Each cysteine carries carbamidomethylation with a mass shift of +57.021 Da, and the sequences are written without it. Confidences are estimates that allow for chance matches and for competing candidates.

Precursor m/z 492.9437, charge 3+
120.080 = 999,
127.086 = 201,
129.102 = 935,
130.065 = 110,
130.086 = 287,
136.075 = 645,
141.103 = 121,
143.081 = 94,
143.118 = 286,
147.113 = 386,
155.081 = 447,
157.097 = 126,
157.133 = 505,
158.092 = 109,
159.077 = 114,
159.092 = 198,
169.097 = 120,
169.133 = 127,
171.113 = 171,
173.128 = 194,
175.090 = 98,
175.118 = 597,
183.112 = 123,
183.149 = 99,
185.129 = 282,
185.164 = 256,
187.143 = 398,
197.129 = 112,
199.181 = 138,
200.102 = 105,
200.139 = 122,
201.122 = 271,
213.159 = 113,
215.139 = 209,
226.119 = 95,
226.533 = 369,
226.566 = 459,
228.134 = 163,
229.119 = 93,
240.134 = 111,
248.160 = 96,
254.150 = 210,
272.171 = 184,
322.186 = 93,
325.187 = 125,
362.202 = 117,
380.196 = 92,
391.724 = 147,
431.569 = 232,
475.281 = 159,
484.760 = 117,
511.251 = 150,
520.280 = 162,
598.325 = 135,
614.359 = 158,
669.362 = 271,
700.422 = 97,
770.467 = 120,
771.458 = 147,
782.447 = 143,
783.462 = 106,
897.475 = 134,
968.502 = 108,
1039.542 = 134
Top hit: LAPGVAADIGHINTK (0.99)
Molecular formula: C65H109N19O20
Cleavages seen: 11 of 14
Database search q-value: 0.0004
Observed mass: 1475.809 Da
Residues the ladder does not order: L1-A2, G4-V5, G10-H11
Interpreted peaks: 129.102 -> y1-H2O; 130.086 -> y1-NH3; 147.113 -> y1; 157.133 -> a2; 185.129 -> b2; 226.119 -> int. APG; 228.134 -> int. GVA; 248.160 -> y2; 254.150 -> int. PGV; 325.187 -> int. APGV; 362.202 -> y3; 391.724 -> y7^2; 431.569 -> y13^3; 475.281 -> y4; 484.760 -> y9^2; 511.251 -> int. PGVAAD; 520.280 -> y10^2; 598.325 -> y12^2; 669.362 -> y6; 782.447 -> y7; 897.475 -> y8; 968.502 -> y9; 1039.542 -> y10

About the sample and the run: Digested with trypsin. Source instrument: Orbitrap Exploris 480.